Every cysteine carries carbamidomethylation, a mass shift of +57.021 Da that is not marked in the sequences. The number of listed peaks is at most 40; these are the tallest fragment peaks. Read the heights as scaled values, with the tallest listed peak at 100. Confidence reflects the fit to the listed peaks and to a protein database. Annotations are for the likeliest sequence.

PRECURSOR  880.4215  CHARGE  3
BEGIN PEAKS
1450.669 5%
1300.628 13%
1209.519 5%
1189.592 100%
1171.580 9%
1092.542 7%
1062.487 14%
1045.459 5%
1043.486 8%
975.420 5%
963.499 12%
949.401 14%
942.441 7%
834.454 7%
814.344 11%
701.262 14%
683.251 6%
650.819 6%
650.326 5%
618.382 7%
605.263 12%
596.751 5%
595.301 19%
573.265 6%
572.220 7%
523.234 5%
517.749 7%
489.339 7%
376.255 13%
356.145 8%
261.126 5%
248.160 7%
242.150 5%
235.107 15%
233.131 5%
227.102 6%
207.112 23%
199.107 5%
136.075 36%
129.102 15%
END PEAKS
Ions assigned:
248.160  y2
376.255  y3
489.339  y4
618.382  y5
834.454  y7
963.499  y8
1092.542  y9
1189.592  y10
595.301  y10^2
235.107  b2
949.401  b8
1062.487  b9
1209.519  b10
605.263  b10^2
1450.669  b12
129.102  y1-H2O
1171.580  y10-H2O
1300.628  y11-NH3
650.326  y11-H2O^2
650.819  y11-NH3^2
1045.459  b9-NH3
523.234  b9-NH3^2
596.751  b10-NH3^2
207.112  a2
199.107  int. PE-CO
227.102  int. PE
233.131  int. IM[+15.9949]-CO
242.150  int. LQ
261.126  int. IM[+15.9949]
356.145  int. PEE
572.220  int. PEETD
701.262  int. PEETDE
136.075  Y immonium
Shortlist:
* YANDNKENIM[+15.9949]LQPEETDEIKTK (confidence 0.99)
Modified residues: oxidation on M10 | Formula: C111H179N29O43S | Calculated monoisotopic mass: 2638.2432 Da | Precursor mass error: -0.2 ppm | Matched intensity: 89% | Backbone bonds with an ion: 12 of 21 | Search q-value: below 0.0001 | Measured neutral mass: 2638.243 Da | Stretches of unproven order: Y1-A2, N3-N8, L11-Q12, T16-D17, T21-K22

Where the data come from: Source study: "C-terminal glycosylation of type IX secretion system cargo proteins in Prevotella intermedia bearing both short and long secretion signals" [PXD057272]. Source organism: Prevotella intermedia ATCC 25611 = DSM 20706. Sample conditions: strain: ATCC 25611; medium: brain-heart infusion and tryptic soy broth with hemin, vitamin K and cysteine; time: 24 h growth. The proteins had been digested by trypsin. Instrument for these spectra: Orbitrap Fusion Lumos.